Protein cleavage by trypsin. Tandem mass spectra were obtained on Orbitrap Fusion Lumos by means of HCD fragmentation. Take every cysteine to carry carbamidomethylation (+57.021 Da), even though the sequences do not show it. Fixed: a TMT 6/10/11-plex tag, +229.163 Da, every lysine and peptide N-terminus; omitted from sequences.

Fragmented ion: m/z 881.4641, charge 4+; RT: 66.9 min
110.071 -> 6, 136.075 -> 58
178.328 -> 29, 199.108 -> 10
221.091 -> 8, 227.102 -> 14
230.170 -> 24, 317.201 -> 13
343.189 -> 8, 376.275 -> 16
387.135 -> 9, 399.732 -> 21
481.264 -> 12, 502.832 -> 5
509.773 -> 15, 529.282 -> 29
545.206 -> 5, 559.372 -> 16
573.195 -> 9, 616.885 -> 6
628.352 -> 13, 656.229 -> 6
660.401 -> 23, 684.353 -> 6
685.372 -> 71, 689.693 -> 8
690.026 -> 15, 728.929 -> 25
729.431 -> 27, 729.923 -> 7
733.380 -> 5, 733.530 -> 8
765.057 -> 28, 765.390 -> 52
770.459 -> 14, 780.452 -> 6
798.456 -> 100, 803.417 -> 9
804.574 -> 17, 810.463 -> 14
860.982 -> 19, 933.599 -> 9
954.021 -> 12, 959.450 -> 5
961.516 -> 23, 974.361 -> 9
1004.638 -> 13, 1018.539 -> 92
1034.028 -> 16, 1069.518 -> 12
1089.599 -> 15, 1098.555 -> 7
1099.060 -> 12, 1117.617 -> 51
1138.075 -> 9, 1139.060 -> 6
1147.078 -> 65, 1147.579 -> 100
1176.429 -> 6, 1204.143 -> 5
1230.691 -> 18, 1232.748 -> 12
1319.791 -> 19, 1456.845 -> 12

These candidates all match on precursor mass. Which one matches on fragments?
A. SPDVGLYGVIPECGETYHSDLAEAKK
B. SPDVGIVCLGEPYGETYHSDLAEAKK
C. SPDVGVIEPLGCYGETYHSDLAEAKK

A, peptide SPDVGLYGVIPECGETYHSDLAEAKK. Counting the matched b and y ions gives 30 for A, 21 for B and 20 for C.

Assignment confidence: almost certain, 99%
Matched peaks: [(110.07, "immonium H"), (136.08, "immonium Y"), (199.11, "internal PE-CO"), (221.09, "internal YG"), (227.10, "internal PE"), (230.17, "tag ion"), (317.20, "b(1)"), (376.28, "y(1)"), (387.14, "internal PEC"), (502.83, "y(5)++"), (529.28, "b(3)"), (559.37, "y(6)++"), (573.20, "internal PECGE"), (616.89, "y(7)++"), (628.35, "b(4)"), (660.40, "y(8)++"), (685.37, "b(5)"), (689.69, "y(14)+++"), (690.03, "y(14)+++ isotope"), (728.93, "y(9)++"), (729.43, "y(9)++ isotope"), (733.53, "y(2)"), (765.06, "y(16)+++"), (765.39, "y(16)+++ isotope"), (770.46, "a(6)"), (780.45, "b(6)-H2O"), (798.46, "b(6)"), (804.57, "y(3)"), (810.46, "y(10)++"), (860.98, "y(11)++"), (933.60, "y(4)"), (954.02, "y(13)++"), (961.52, "b(7)"), (1004.64, "y(5)"), (1018.54, "b(8)"), (1034.03, "y(14)++"), (1098.56, "y(15)++"), (1099.06, "y(15)++ isotope"), (1117.62, "b(9)"), (1138.08, "y(16)-H2O++"), (1147.08, "y(16)++"), (1147.58, "y(16)++ isotope"), (1230.69, "b(10)"), (1232.75, "y(7)"), (1319.79, "y(8)"), (1456.85, "y(9)")]